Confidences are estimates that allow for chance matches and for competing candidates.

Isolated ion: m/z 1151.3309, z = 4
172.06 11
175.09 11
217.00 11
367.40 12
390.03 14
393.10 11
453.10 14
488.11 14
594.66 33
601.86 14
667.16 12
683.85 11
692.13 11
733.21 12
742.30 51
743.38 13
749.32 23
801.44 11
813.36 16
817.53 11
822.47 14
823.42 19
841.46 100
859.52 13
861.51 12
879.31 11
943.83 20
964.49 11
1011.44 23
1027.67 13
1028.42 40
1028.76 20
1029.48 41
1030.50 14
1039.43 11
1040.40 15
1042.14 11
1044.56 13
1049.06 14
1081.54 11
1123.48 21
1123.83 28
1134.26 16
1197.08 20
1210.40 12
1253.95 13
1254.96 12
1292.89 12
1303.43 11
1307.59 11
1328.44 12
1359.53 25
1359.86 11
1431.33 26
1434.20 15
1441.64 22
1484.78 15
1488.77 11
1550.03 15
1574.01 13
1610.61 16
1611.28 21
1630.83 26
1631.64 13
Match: LH(cam)TDAFVPGQPFELQFLVLENEYQVFVNNKPIC(cam)QFAHR
Reliability: 25%
Alternative assignments: LHTD(cam)AFVPGQPFELQFLVLENEYQVFVNNKPIC(cam)QFAHR (confidence 5%); (cam)-LHTDAFVPGQPFELQFLVLENEYQVFVNNKPIC(cam)QFAHR (confidence 5%)
Interpreted peaks for the first candidate: 175.09 (y1) | 742.30 (b6) | 743.38 (b6+i) | 801.44 (y6-NH3) | 823.42 (b7-H2O) | 841.46 (b7) | 1011.44 (y8-NH3 or y16²⁺) | 1028.42 (y8) | 1049.06 (b18²⁺) | 1123.48 (b10) | 1197.08 (y19²⁺) | 1253.95 (y20²⁺) | 1303.43 (y21²⁺) | 1359.53 (y22²⁺) | 1431.33 (b36³⁺) | 1630.83 (y13) | 1631.64 (y13+i)

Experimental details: The peptides come from proteins digested with trypsin. Precursor fragmentation: HCD. MS2 resolution: low (0.5 m/z tolerance).